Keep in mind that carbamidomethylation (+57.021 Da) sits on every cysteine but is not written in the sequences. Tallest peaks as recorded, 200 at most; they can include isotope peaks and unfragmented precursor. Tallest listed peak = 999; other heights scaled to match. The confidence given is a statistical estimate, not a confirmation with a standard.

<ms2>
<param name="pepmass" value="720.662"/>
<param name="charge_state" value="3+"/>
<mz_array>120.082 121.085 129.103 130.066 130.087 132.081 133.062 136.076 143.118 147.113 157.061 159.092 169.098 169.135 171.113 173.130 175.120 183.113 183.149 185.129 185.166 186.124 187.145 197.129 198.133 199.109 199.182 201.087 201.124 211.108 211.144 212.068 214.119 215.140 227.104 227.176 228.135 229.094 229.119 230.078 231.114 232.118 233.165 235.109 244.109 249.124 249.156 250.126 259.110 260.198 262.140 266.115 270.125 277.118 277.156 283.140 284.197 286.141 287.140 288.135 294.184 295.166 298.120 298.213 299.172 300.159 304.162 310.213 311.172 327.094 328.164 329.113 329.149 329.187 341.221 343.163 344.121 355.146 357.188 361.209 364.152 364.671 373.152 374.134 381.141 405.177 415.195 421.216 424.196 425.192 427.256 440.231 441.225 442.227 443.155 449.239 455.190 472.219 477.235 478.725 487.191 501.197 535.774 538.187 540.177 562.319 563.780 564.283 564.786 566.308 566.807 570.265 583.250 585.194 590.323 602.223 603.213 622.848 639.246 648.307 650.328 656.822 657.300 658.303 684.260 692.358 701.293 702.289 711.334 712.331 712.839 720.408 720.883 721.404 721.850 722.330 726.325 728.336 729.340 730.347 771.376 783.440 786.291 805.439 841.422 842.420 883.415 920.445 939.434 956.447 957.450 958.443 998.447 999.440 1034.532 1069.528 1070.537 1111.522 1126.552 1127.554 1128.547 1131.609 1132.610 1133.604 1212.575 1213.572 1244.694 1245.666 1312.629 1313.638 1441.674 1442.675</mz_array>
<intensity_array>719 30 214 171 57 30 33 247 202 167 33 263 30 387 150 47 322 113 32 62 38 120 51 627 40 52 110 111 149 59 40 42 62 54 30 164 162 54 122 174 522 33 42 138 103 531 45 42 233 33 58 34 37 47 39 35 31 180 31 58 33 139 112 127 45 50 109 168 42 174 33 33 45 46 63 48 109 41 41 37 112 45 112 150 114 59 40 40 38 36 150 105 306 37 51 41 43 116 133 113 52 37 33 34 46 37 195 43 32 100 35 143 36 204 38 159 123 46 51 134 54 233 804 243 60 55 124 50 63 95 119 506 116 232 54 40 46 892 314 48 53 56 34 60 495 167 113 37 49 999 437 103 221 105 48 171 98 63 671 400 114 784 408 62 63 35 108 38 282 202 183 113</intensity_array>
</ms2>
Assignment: EFDNNVEWGIDLASEHER
Posterior probability: 99%
Not ruled out: -
Mods: none
Formula: C93H134N26O34
Theoretical neutral mass: 2158.9556 Da
Bond coverage: 13 of 17
Neutral mass: 2158.964 Da
Order not shown by the fragments: E1-F2, D3-V6
Peak assignments: imm F (120.082) | imm F M+1 (121.085) | int GI-CO (143.118) | imm W (159.092) | int GI (171.113) | y(1) (175.120) | int LA (185.129) | int NV-CO (186.124) | int VE-CO (201.124) | int VE-H2O (211.108) | int NV (214.119) | int NN (229.094) | int VE (229.119) | int DN (230.078) | int WG (244.109) | a(2) (249.124) | a(2) M+1 (250.126) | b(2)-H2O (259.110) | b(2) (277.118) | int GID (286.141) | y(2)-NH3 (287.140) | int DLA (300.159) | y(2) (304.162) | int NNV (328.164) | y(5)^2+ (329.149) | int NVE (343.163) | int DNN (344.121) | a(3) (364.152) | y(6)^2+ (364.671) | int EWG (373.152) | b(3)-H2O (374.134) | y(7)^2+ (421.216) | y(3)-NH3 (424.196) | y(3) (441.225) | y(3) M+1 (442.227) | int VEWG (472.219) | y(8)^2+ (478.725) | y(10)^2+ (563.780) | y(10)^2+ M+1 (564.283) | y(10)^2+ M+2 (564.786) | y(4) (570.265) | b(5)-H2O (602.223) | b(5)-NH3 (603.213) | y(11)-NH3^2+ (648.307) | y(11)^2+ (656.822) | y(5) (657.300) | y(5) M+1 (658.303) | b(6)-H2O (701.293) | y(12)-H2O^2+ (712.331) | y(12)-NH3^2+ (712.839) | y(6) (728.336) | y(6) M+1 (729.340) | y(6) M+2 (730.347) | y(7) (841.422) | y(7) M+1 (842.420) | y(8)-NH3 (939.434) | y(8) (956.447) | y(8) M+1 (957.450) | y(9) (1069.528) | y(9) M+1 (1070.537) | y(10) (1126.552) | y(10) M+1 (1127.554) | y(11) (1312.629) | y(11) M+1 (1313.638) | y(12) (1441.674) | y(12) M+1 (1442.675)

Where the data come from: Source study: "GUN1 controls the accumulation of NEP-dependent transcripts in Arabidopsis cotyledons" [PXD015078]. In terms of species, the sample is from Arabidopsis thaliana. Protein cleavage by trypsin. Analysis was carried out on Q Exactive.